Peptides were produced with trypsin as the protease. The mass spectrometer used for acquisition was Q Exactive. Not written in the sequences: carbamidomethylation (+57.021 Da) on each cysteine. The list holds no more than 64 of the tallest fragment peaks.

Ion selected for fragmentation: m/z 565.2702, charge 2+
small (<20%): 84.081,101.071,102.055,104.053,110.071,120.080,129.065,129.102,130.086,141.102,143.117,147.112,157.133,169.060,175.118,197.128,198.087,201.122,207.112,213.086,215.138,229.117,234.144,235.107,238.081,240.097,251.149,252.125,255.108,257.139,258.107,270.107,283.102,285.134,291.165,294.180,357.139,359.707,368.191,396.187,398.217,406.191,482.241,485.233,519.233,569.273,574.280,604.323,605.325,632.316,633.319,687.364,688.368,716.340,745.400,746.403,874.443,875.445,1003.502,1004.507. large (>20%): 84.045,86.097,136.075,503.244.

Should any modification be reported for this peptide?
No, nothing to report.

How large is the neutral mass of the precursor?
Subtract 1.00728 from the m/z and multiply the result by 2: 1128.526 Da.

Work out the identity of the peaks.
ion	m/z
Imm-E-H2O	84.045
Imm-K-NH3	84.081
Imm-L/I	86.097
a1	102.055
Imm-M	104.053
Imm-F	120.080
y1-H2O	129.102
y1-NH3	130.086
y1	147.112
b2-H2O	169.060
b4-H2O	283.102
y2	294.180
b5-H2O	396.187
y4	482.241
y5	569.273
y6	716.340

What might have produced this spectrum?
EGGGIFSGMFK 0.99

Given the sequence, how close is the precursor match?
Theory gives m/z 565.2710; the error is then -1.4 ppm.

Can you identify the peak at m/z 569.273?
m/z 569.273: y5, the last 5 residues (SGMFK), charge 1+.

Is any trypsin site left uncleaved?
No, none.

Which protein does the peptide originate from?
Uncharacterized LOC115573344 (apol1, A0A671WG68), residues 253 to 263.